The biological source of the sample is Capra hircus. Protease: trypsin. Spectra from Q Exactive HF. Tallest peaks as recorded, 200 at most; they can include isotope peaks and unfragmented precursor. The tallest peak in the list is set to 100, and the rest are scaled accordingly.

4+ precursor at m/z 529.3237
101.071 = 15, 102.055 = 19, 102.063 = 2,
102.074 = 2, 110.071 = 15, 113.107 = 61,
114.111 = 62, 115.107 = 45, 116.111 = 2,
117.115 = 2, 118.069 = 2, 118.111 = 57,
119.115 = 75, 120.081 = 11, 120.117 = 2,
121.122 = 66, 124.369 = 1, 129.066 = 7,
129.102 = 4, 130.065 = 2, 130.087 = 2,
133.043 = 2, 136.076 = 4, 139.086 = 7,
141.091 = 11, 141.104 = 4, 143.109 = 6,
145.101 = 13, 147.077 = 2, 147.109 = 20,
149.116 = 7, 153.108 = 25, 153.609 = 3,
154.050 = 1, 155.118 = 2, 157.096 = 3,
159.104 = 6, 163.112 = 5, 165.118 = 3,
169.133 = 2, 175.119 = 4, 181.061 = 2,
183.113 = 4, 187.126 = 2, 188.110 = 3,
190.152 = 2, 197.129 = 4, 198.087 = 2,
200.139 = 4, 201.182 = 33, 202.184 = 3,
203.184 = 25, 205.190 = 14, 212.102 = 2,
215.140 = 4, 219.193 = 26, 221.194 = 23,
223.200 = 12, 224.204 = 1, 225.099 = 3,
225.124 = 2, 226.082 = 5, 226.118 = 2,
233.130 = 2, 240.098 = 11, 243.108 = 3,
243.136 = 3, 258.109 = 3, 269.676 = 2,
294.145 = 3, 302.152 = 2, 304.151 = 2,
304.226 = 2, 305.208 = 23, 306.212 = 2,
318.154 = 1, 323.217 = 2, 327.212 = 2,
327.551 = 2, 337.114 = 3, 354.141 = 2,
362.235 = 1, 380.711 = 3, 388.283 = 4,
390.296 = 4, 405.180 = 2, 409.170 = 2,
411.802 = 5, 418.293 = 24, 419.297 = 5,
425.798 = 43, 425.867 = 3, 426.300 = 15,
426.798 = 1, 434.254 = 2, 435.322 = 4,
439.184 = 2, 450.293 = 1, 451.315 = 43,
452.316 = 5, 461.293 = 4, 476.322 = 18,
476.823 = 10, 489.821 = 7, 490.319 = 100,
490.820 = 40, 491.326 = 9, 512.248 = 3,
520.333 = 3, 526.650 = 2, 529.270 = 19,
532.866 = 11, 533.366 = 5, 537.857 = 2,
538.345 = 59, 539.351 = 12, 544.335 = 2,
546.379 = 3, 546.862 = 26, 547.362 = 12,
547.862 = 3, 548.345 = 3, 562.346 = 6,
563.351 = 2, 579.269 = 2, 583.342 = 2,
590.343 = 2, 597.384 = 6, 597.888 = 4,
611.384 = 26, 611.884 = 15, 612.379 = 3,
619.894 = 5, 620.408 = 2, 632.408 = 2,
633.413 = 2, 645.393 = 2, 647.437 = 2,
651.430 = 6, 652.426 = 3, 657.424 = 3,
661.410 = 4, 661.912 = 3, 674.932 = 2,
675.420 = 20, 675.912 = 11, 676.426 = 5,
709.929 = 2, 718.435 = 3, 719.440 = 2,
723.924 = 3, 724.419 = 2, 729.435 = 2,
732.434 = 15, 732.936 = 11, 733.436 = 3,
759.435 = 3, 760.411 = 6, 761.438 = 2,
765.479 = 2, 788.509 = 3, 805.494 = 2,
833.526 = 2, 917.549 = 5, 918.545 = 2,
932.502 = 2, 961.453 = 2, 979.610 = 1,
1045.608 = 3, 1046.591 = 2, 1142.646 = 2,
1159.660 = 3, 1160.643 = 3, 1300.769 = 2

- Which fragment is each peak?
  451.315 (y(1)), 538.345 (y(2)), 269.676 (y(2)++), 651.430 (y(3)), 418.293 (b(1)), 425.798 (b(2)++), 490.319 (b(3)++), 546.862 (b(4)++), 611.384 (b(5)++), 732.434 (b(7)++), 520.333 (y(2)-H2O), 537.857 (b(4)-H2O++), 723.924 (b(7)-NH3++), 390.296 (a(1)), 101.071 (immonium Q), 102.055 (immonium E), 305.208 (intact tag), 113.107 (reporter), 114.111 (reporter), 115.107 (reporter), 116.111 (reporter), 117.115 (reporter), 118.111 (reporter), 119.115 (reporter), 120.117 (reporter), 121.122 (reporter), 102.074 (immonium Q iso1), 306.212 (intact tag iso1), 419.297 (b(1) iso1), 426.300 (b(2)++ iso1), 426.798 (b(2)++ iso2), 452.316 (y(1) iso1), 490.820 (b(3)++ iso1), 491.326 (b(3)++ iso2), 539.351 (y(2) iso1), 547.362 (b(4)++ iso1), 547.862 (b(4)++ iso2), 611.884 (b(5)++ iso1), 732.936 (b(7)++ iso1), 733.436 (b(7)++ iso2)

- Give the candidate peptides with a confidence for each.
  [iTRAQ8plex]-LK[iTRAQ8plex]EIEQNLSK[iTRAQ8plex]
Estimated confidence: firm